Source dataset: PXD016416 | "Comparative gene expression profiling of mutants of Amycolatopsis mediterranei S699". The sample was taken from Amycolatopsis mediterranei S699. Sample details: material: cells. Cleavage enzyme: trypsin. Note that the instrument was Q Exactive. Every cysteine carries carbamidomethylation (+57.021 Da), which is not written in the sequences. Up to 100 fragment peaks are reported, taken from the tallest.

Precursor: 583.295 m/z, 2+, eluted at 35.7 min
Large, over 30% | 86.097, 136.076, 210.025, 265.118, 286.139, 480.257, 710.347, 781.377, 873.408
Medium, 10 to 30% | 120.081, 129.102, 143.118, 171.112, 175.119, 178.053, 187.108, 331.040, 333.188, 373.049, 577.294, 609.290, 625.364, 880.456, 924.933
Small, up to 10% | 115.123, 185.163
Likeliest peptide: LGDVGFTEATR (0.99)
Molecular formula: C50H80N14O18
Precursor neutral mass: 1164.575 Da
Fragment assignments:
* 175.119 = y1 +R
* 577.294 = y5
* 781.377 = y7 +GF
* 880.456 = y8 +V
* 171.112 = b2 +LG
* 286.139 = b3 +D
* 143.118 = a2
* 86.097 = immonium L/I
* 120.081 = immonium F
Further peaks fit a co-eluting peptide: EYYTEFGTR (2+), giving y3 333.188, y4 480.257, y6 710.347, y7 873.408